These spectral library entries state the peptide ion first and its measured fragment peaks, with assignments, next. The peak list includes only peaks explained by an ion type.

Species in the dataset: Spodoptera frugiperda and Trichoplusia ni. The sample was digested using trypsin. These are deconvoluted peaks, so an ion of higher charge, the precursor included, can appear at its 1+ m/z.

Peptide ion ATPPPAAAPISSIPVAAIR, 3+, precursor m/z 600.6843
145.097/0.016 "a2"
169.134/0.023 "PV-CO internal"
173.093/0.021 "b2"
175.119/0.017 "y1"
197.129/0.012 "PV internal"
252.136/0.011 "b3-H2O"
268.166/0.011 "PVA internal"
339.204/0.015 "a4"
349.188/0.014 "b4-H2O"
363.203/0.018 "PPPA internal"
367.198/0.012 "b4"
408.225/0.020 "PPAAA internal"
430.278/0.066 "y4"
434.240/0.029 "PPPAA internal"
505.278/0.173 "PPPAAA internal"
529.347/0.039 "y5"
606.326/0.014 "b7"
609.375/0.018 "y6-NH3"
626.399/1.000 "y6"
659.353/0.035 "b8-H2O"
677.363/0.057 "b8"
739.484/0.029 "y7"
774.416/0.023 "b9"
826.517/0.050 "y8"
887.502/0.010 "b10"
913.547/0.111 "y9"
1026.639/0.015 "y10"
1043.553/0.025 "b12-H2O"
1061.564/0.022 "b12"
1123.684/0.044 "y11"
1433.845/0.014 "y15"
1530.903/0.068 "y16"
1627.955/0.050 "y17"
Assignment confidence: 0.99

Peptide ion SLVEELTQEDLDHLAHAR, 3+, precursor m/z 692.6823
173.129/0.875 "a2"
201.124/0.764 "b2"
284.172/0.242 "y5 2+"
383.214/0.172 "y3"
454.254/0.275 "y4"
458.241/1.000 "y8-NH3 2+"
704.397/0.393 "y6"
819.423/0.221 "y7"
879.921/0.225 "y15-H2O 2+"
932.500/0.180 "y8"
1047.527/0.247 "y9"
1176.573/0.400 "y10"
1257.629/0.397 "b11"
1287.614/0.225 "y11-NH3"
1304.643/0.367 "y11"
1405.685/0.798 "y12"
1518.771/0.499 "y13"
1629.811/0.275 "y14-H2O"
1647.809/0.652 "y14"
1776.858/0.932 "y15"
1875.934/0.595 "y16"
Assignment confidence: 0.99

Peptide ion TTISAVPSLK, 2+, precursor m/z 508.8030
129.102/0.023 "y1-H2O"
130.086/0.145 "y1-NH3"
147.113/0.030 "y1"
159.077/0.034 "SA internal"
173.129/0.031 "IS-CO internal"
175.108/0.288 "a2"
185.092/0.174 "b2-H2O"
187.144/0.098 "TI-CO internal"
197.129/0.013 "VP internal"
201.123/0.045 "IS internal"
203.103/0.267 "b2"
215.139/0.029 "TI internal"
254.149/0.042 "ISA-H2O internal"
258.146/0.015 "SAV internal"
260.197/0.048 "y2"
272.161/0.029 "ISA internal"
298.176/0.161 "b3-H2O"
316.186/0.024 "b3"
347.228/0.016 "y3"
426.270/0.076 "y4-H2O"
444.282/0.828 "y4"
456.247/0.020 "b5-H2O"
543.352/0.100 "y5"
555.312/0.024 "b6-H2O"
614.387/0.212 "y6"
683.412/0.024 "y7-H2O"
701.420/1.000 "y7"
796.492/0.016 "y8-H2O"
814.504/0.527 "y8"
915.551/0.028 "y9"
Assignment confidence: 0.99